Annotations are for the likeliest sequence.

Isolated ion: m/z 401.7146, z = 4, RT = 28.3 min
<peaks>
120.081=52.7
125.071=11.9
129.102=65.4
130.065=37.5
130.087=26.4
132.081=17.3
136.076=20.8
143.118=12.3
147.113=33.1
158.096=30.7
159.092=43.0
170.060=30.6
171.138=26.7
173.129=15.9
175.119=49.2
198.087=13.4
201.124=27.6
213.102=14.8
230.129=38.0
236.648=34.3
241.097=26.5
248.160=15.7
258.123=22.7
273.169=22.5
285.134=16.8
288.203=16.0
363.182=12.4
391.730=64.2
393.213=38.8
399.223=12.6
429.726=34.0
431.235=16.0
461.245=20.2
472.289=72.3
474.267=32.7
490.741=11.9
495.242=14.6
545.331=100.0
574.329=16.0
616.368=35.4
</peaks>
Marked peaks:
| m/z | ion |
|---|---|
| 147.113 | y1 +K |
| 431.235 | y3 +HF |
| 429.726 | b7++ |
| 129.102 | y1-H2O |
| 130.087 | y1-NH3 |
| 120.081 | immonium F |
Suggested sequence: RLDRETSPAFHFK [90%]
Elemental formula: C72H110N22O20
Matched intensity: 19%
Bonds covered: 3 of 12
Measured neutral mass: 1602.829 Da
Residues the ladder does not order: R1-S7, P8-F10, H11-F12

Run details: The study's record names Homo sapiens and Mus musculus. Sample conditions: strain: hiPSC-derived induced neurons; material: induced neurons; time: 3 weeks; extract: postsynaptic density fraction. The peptides result from digestion with trypsin. Tandem mass spectra were obtained on Q Exactive by means of HCD fragmentation.